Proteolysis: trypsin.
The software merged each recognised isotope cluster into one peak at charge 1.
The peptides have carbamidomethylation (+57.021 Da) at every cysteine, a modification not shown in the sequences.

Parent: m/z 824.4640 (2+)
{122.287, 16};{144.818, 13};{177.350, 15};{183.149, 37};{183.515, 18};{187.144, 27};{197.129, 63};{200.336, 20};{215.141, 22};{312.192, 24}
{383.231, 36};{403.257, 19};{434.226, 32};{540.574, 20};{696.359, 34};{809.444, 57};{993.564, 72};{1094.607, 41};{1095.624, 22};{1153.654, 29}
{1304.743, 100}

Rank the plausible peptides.
LTEPLTAILYVTADK, 0.99

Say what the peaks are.
y(4) at 434.226, y(6) at 696.359, y(7) at 809.444, y(9) at 993.564, y(10) at 1094.607, y(12) at 1304.743, b(2) at 215.141, b(2)-H2O at 197.129, a(2) at 187.144, int PLT at 312.192, int PLTA at 383.231

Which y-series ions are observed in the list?
y4, y6, y7, y9, y10 and y12.